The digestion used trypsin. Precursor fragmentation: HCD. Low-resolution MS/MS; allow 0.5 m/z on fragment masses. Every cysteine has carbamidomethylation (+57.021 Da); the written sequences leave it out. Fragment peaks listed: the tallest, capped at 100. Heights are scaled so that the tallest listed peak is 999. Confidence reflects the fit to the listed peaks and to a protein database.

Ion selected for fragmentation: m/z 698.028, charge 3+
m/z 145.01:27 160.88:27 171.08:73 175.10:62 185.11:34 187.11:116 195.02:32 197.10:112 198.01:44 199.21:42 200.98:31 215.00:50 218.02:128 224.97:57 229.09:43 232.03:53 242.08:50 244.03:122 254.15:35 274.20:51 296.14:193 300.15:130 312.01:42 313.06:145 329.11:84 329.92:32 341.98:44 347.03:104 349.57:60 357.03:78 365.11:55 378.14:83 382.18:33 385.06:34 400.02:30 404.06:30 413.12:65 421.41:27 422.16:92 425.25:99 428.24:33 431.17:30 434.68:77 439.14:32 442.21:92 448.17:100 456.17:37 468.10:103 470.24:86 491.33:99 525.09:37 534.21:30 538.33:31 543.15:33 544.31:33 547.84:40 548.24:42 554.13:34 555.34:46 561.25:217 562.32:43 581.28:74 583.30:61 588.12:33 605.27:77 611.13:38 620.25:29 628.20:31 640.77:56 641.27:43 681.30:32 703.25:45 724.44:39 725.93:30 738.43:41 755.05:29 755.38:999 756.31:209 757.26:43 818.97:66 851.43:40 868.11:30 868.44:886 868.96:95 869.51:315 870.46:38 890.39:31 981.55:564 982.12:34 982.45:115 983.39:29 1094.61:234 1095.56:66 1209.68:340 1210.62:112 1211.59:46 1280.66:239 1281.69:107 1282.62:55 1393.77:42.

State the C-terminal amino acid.
It is arginine (R).

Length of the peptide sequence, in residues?
19 amino acid residues.

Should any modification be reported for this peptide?
Yes. Modification(s): cyclisation to pyroglutamate on the N-terminus.

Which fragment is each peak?
175.10	y1 +R
448.17	y3 +CI
561.25	y4 +L
755.38	y6 +GH
378.14	y6 2+
868.44	y7 +I
981.55	y8 +I
1094.61	y9 +L
1209.68	y10 +D
605.27	y10 2+
1280.66	y11 +A
1393.77	y12 +L
725.93	y13 2+ +G
818.97	y15 2+ +GE
296.14	b3 +[Gln->pyro-Glu]-QLA
456.17	b4 +C
442.21	b9 2+
431.17	y3-NH3
544.31	y4-NH3
851.43	y7-NH3
439.14	b4-NH3
197.10	a2
562.32	y4 13C
756.31	y6 13C
1095.56	y9 13C
1210.62	y10 13C
1281.69	y11 13C

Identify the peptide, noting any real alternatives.
[Gln->pyro-Glu]-QLACGEGLADLIIGHLCIR [99%]

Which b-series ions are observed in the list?
b3, b4 and b9.

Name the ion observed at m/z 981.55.
Ion y8 is the peak at m/z 981.55: the last 8 residues (IIGHLCIR), charge 1+.

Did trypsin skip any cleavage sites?
No site was missed.

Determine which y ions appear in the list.
y1, y3, y4, y6, y7, y8, y9, y10, y11, y12, y13 and y15.